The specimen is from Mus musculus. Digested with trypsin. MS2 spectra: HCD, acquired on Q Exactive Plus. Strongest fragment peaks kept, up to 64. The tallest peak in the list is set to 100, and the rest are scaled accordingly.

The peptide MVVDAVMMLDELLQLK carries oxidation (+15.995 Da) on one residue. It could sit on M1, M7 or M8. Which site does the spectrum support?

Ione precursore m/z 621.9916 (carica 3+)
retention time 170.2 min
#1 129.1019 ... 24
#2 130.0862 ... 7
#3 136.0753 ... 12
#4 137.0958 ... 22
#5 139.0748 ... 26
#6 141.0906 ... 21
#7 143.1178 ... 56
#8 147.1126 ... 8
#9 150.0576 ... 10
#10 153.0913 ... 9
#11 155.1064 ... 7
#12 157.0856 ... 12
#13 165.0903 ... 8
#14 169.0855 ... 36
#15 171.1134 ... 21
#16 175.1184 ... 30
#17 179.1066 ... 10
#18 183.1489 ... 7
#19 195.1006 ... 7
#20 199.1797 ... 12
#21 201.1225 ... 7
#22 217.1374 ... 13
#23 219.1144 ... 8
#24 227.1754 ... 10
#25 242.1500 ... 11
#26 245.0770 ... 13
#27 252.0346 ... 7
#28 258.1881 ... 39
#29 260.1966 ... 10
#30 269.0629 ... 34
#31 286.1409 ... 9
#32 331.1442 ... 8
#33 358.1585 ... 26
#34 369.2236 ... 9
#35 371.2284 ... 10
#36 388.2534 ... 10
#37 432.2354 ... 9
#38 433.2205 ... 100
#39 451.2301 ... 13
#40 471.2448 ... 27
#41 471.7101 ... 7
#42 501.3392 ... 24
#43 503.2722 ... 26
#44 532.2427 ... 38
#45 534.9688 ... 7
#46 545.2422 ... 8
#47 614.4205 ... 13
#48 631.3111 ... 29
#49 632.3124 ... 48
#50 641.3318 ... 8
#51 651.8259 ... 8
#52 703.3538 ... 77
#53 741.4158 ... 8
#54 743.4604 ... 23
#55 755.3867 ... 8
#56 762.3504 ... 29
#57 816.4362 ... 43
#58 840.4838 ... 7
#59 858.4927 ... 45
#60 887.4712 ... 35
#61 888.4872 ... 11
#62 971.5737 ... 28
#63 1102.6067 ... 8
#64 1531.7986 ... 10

The site is M1, that is, M[Oxidation]VVDAVMMLDELLQLK. On the basis of b5 at 532.2427 and b6 at 631.3111, the site that fits is M1, not M7. M1 accounts for b5 at 532.2427, b6 at 631.3111 and b7 at 762.3504, which M8 cannot do.

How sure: 99%
Annotation: y7 at 858.4927, b5 at 532.2427, b6 at 631.3111, b7 at 762.3504, y8 at 971.5737, int(LDEL) at 471.2448, int(LDE) at 358.1585, y4 at 501.3392, y1-H2O at 129.1019, y6 at 743.4604, y5 at 614.4205, y2 at 260.1966, y3-NH3 at 371.2284, y3 at 388.2534, int(VDA) at 286.1409, y1 at 147.1126, y9 at 1102.6067, a2 at 219.1144, y7-H2O at 840.4838, y1-NH3 at 130.0862